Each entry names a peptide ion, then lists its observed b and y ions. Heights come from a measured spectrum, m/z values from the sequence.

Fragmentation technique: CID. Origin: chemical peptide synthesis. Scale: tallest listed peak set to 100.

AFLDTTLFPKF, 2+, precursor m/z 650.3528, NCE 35
219.113	11	b2
294.181	8	y2
332.197	8	b3
391.234	100	y3
447.224	9	b4
484.758	2	y8++
538.302	72	y4
541.300	20	y9++
548.271	10	b5
567.813	7	b10++
614.834	9	y10++
752.434	11	y6
762.403	39	b7
853.482	12	y7
909.472	76	b8
968.509	28	y8
1006.524	5	b9
1081.593	31	y9
1134.619	8	b10

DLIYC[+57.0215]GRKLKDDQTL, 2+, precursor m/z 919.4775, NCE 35
342.202	8	b3
361.208	4	y3
476.235	2	y4
505.266	3	b4
558.822	2	y9++
560.303	4	b9++
591.262	2	y5
624.350	15	b10++
665.296	4	b5
667.348	7	y11++
681.864	27	b11++
719.357	25	y6
722.318	3	b6
739.377	74	b12++
748.880	31	y12++
803.406	36	b13++
805.422	24	y13++
832.441	14	y7
853.930	71	b14++
861.964	100	y14++
878.419	13	b7
960.536	7	y8
1006.514	22	b8
1116.637	3	y9
1119.598	32	b9
1173.659	14	y10
1247.693	42	b10
1333.689	11	y11
1362.720	30	b11
1477.747	38	b12
1496.753	13	y12
1609.837	1	y13

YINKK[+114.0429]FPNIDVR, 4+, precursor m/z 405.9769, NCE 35
175.119	5	y1
195.111	3	y3++
251.653	14	y4++
274.187	58	y2
277.155	21	b2
308.674	1	y5++
335.855	1	b7+++
357.201	21	y6++
368.205	22	y8+++
373.870	11	b8+++
381.219	5	b5++
389.214	100	y3
391.198	9	b3
410.903	2	y9+++
411.564	5	b9+++
430.735	4	y7++
448.918	89	y10+++
449.907	40	b10+++
454.753	6	b6++
482.930	1	b11+++
486.612	27	y11+++
502.298	15	y4
503.279	61	b7++
519.293	1	b4
551.804	58	y8++
560.301	38	b8++
616.341	3	y5
616.843	10	b9++
713.394	2	y6
908.499	1	b6

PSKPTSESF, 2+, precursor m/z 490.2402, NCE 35
166.086	34	y1
185.092	6	b2
253.118	38	y2
313.187	22	b3
364.185	12	b7++
382.161	6	y3
398.198	53	y7++
407.701	100	b8++
441.714	12	y8++
469.193	12	y4
511.287	9	b5
570.241	3	y5
598.320	9	b6
667.293	38	y6
727.362	47	b7
795.388	19	y7
814.394	25	b8
882.420	22	y8

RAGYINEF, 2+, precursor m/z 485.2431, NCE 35
166.086	35	y1
228.146	2	b2
295.129	8	y2
338.182	2	b6++
402.704	62	b7++
409.172	15	y3
448.230	20	b4
522.256	7	y4
561.314	31	b5
675.357	31	b6
742.341	1	y6
804.400	100	b7

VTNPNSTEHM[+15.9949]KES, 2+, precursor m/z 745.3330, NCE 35
315.166	12	b3
363.187	7	y3
510.223	12	y4
526.262	3	b5
539.727	3	y9++
588.253	81	y10++
628.290	10	b11++
647.282	14	y5
692.812	76	b12++
714.342	14	b7
776.324	2	y6
843.384	3	b8
877.372	5	y7
964.404	5	y8
980.443	19	b9
1078.447	3	y9
1127.479	10	b10
1175.500	100	y10

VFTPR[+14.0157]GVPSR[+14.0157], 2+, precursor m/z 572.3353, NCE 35
189.135	34	y1
247.144	23	b2
276.167	8	y2
308.184	1	b5++
348.192	15	b3
350.217	4	y6++
373.219	27	y3
386.229	6	b7++
398.743	49	y7++
434.756	5	b8++
445.245	4	b4
449.267	16	y8++
472.288	14	y4
478.272	13	b9++
522.801	19	y9++
529.309	100	y5
615.361	15	b5
672.383	7	b6
699.426	3	y6
771.451	51	b7
796.479	4	y7
868.504	2	b8
897.526	2	y8
955.536	75	b9
1044.595	6	y9

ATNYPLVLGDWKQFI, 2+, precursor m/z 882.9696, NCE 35
279.170	9	y2
287.135	3	b3
407.229	6	y3
450.198	21	b4
535.324	26	y4
553.306	15	y9++
609.848	9	y10++
658.374	15	y11++
660.335	6	b6
679.859	3	b12++
721.403	26	y5
739.906	9	y12++
743.888	24	b13++
759.404	32	b7
796.927	12	y13++
817.422	100	b14++
836.430	29	y6
847.451	29	y14++
872.488	18	b8
893.452	35	y7
929.509	6	b9
1006.536	65	y8
1044.536	12	b10
1105.604	18	y9
1218.688	6	y10
1230.615	12	b11
1315.741	76	y11
1358.710	15	b12
1478.804	6	y12
1486.769	21	b13